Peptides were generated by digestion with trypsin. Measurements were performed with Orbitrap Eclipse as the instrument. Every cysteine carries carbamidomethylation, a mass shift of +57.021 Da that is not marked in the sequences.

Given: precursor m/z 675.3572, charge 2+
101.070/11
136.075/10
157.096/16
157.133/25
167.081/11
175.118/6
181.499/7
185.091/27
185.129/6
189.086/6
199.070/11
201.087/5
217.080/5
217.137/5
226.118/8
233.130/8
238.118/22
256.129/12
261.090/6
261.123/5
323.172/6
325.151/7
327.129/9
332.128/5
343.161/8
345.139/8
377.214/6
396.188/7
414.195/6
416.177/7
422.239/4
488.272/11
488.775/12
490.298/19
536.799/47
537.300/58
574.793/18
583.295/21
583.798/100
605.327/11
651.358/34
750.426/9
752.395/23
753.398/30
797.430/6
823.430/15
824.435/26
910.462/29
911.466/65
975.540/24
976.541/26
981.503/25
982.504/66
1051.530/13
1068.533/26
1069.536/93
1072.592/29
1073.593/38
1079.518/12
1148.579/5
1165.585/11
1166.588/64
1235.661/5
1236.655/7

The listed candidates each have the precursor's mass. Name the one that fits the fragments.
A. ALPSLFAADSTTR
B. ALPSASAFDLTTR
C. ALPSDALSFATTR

Answer B: ALPSASAFDLTTR. Matched b and y ions: 7 for A, 12 for B and 7 for C.

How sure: firm
Fragment ions: 157.13 (a2); 175.12 (y1); 185.13 (b2); 377.21 (y3); 422.24 (b5-H2O); 490.30 (y4); 583.30 (y11^2+); 605.33 (y5); 752.40 (y6); 823.43 (y7); 910.46 (y8); 981.50 (y9); 1068.53 (y10); 1165.59 (y11)